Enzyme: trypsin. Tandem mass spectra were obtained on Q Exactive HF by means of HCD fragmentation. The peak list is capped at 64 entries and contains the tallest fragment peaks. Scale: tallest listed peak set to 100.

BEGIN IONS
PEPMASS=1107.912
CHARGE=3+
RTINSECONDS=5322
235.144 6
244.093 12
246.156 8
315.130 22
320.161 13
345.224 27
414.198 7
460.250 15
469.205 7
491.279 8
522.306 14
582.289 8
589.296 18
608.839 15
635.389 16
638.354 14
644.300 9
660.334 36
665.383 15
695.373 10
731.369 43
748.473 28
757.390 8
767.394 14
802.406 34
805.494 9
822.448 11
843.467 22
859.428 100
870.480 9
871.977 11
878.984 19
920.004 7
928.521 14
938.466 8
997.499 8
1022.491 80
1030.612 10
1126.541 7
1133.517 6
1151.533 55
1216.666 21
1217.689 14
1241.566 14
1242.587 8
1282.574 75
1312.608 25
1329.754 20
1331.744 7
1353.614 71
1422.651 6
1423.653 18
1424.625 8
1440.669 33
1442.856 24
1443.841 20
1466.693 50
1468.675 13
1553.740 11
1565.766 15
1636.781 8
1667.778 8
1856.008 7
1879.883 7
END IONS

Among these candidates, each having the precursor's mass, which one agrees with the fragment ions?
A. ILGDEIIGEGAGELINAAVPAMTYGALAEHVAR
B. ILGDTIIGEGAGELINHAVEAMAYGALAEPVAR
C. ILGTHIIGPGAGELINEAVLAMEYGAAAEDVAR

C fits best.

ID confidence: 0.99
Peak annotations:
859.43  y9
1022.49  y10
1282.57  y12
1353.61  y13
1151.53  y11
1466.69  y14
731.37  y7
660.33  y6
802.41  y8
748.47  b7
345.22  y3
843.47  b17^2
315.13  int. NEA
1216.67  b13
1329.75  b14
878.98  b18^2
589.30  y5
635.39  b6
460.25  y4
665.38  b14^2
608.84  b13^2
1565.77  y15
928.52  b19^2
522.31  b5
244.09  int. NE
1030.61  b11
805.49  b8
870.48  b18-NH3^2
246.16  y2
414.20  int. NEAV
1879.88  y18
920.00  b19-NH3^2
1133.52  y11-H2O